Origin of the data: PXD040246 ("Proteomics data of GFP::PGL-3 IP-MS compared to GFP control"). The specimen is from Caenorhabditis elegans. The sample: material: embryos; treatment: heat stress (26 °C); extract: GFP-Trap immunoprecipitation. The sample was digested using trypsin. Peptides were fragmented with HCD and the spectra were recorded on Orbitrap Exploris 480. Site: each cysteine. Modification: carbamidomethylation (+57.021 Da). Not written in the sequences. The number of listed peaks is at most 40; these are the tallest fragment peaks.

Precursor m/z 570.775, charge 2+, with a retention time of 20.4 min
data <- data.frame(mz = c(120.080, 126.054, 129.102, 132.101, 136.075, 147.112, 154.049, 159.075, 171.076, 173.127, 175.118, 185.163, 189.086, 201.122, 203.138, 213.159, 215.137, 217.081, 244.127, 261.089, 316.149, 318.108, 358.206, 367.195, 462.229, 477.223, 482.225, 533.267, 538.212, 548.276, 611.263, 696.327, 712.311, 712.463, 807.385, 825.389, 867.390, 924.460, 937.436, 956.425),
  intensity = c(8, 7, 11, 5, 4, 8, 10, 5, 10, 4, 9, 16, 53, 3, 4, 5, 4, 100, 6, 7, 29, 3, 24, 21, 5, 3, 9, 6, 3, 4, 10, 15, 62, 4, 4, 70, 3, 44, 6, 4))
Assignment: SEVITEDGYK (almost certain, 99%)
Molecular formula: C49H77N11O20
Taxon: Caenorhabditis elegans
Residues the ladder does not order: S1-E2, G8-Y9
Matched peaks: 217.081 = b2; 825.389 = y7; 712.311 = y6; 189.086 = a2; 924.460 = y8; 316.149 = b3; 367.195 = y3; 185.163 = internal VI-CO; 129.102 = y1-H2O; 611.263 = y5; 482.225 = y4; 147.112 = y1; 213.159 = internal VI; 215.137 = internal IT; 136.075 = Imm-Y; 807.385 = y7-H2O